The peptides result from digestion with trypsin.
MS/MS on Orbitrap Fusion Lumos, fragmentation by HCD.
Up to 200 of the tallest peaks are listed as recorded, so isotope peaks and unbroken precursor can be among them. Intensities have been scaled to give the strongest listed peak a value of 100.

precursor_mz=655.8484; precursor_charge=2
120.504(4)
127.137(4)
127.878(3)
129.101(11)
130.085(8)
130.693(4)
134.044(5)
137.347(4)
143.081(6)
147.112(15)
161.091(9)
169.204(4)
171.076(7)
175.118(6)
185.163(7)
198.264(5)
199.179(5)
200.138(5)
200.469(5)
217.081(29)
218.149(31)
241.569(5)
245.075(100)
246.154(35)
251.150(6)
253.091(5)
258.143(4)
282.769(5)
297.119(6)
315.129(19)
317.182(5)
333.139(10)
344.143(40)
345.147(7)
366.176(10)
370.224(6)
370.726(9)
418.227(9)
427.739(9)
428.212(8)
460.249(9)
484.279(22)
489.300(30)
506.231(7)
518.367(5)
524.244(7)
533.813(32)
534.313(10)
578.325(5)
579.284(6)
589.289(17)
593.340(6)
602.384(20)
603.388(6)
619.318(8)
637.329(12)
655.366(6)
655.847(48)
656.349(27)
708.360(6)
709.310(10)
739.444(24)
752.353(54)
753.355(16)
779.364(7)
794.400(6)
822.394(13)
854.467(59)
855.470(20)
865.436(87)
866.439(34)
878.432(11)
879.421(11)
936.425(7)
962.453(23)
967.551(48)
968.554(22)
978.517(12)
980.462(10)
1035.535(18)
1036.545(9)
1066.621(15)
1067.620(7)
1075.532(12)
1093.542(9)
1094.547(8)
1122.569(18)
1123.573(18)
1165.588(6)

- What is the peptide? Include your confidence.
  DEVIDHLGTIAK, 99%

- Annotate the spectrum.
  129.101,y1-H2O
130.085,y1-NH3
147.112,y1
200.138,y2-H2O
217.081,a2
218.149,y2
245.075,b2
251.150,int. HL
253.091,int. DH
344.143,b3
345.147,b3 M+1
366.176,int. IDH
370.224,y7^2
427.739,y8^2
484.279,y9^2
489.300,y5
533.813,y10^2
534.313,y10^2 M+1
602.384,y6
603.388,y6 M+1
655.847,parent^2
656.349,parent^2 M+1
709.310,b6
739.444,y7
794.400,a7
822.394,b7
854.467,y8
855.470,y8 M+1
879.421,b8
962.453,b9-H2O
967.551,y9
968.554,y9 M+1
980.462,b9
1066.621,y10
1067.620,y10 M+1
1075.532,b10-H2O
1093.542,b10
1094.547,b10 M+1

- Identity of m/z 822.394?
  What appears at m/z 822.394 is b7, namely the first 7 residues (DEVIDHL), charge 1+.

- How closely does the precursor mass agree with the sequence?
  m/z calculated: 655.8512. Resulting error: -4.2 ppm.